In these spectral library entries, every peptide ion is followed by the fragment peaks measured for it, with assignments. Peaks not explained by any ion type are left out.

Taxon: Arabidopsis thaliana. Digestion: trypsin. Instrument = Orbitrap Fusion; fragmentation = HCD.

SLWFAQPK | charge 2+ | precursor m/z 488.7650
84.044	16	Q-NH3 immonium
84.080	22	K-NH3 immonium
86.096	188	L/I immonium
101.070	57	Q immonium
120.080	78	F immonium
129.102	36	y1-H2O
147.113	34	y1
159.091	676	W immonium
173.128	999	a2
191.117	21	internal FA-CO
200.103	19	internal AQ
201.123	138	b2
219.111	15	internal FA
226.155	49	y2-H2O
244.165	456	y2
306.160	129	internal WF-CO
334.154	116	internal WF
347.171	53	internal FAQ
354.213	80	y3-H2O
355.197	84	y3-NH3
372.226	28	y3
380.194	312	y6-NH3 2+
387.201	30	b3
405.191	84	internal WFA
443.261	218	y4
533.252	45	internal WFAQ
590.327	463	y5
759.372	17	y6-NH3
776.406	383	y6
How sure: very strong

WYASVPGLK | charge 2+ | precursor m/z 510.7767
84.080	66	K-NH3 immonium
86.096	225	L/I immonium
129.102	98	y1-H2O
130.086	64	y1-NH3
136.076	80	Y immonium
147.112	108	y1
155.082	44	internal PG
159.091	530	W immonium
187.108	551	internal SV
268.166	85	internal PGL
317.217	56	y3
322.155	431	a2
350.150	55	b2
414.272	999	y4
502.266	98	precursor-NH3 2+
513.338	54	y5
600.371	135	y6
671.408	615	y7
834.471	258	y8
How sure: very strong

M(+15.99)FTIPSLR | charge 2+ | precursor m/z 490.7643
86.096	235	L/I immonium
120.080	93	F immonium
175.118	221	y1
267.118	96	a2
295.112	114	b2
472.289	999	y4
585.373	381	y5
686.415	96	y6
How sure: very strong

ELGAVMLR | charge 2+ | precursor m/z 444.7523
84.044	90	E-H2O immonium
86.096	326	L/I immonium
101.071	61	internal GA-CO
102.055	63	a1
129.066	80	internal GA
143.118	37	internal LG-CO
158.092	27	y1-NH3
171.112	33	internal LG
175.119	197	y1
215.139	644	a2
217.137	58	internal ML-CO
225.123	260	b2-H2O
228.134	90	internal GAV
243.133	53	b2
245.132	31	internal ML
259.659	34	y4 2+
271.176	85	y2-NH3
282.145	95	b3-H2O
288.203	161	y2
353.181	116	b4-H2O
359.175	35	internal GAVM
402.218	82	y3-NH3
419.243	559	y3
518.311	549	y4
589.348	130	y5
629.338	34	y6-NH3
646.369	999	y6
759.449	24	y7
How sure: very strong

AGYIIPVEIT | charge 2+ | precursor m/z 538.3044
86.097	999	L/I immonium
102.056	216	y1-H2O
120.067	561	y1
129.067	39	b2
136.077	669	Y immonium
169.136	281	internal PV-CO
197.131	368	internal PV
215.142	153	y2-H2O
229.121	36	internal VE
233.153	179	y2
243.136	64	internal EI
249.162	72	internal YI-CO
277.156	44	internal YI
292.134	750	b3
326.176	967	internal PVE
334.183	92	internal GYI
344.190	36	y3-H2O
377.224	404	a4
405.220	470	b4
423.300	37	internal IIPV
439.263	348	internal IPVE
490.311	85	a5
518.307	104	b5
558.323	207	y5
671.401	47	y6
How sure: very strong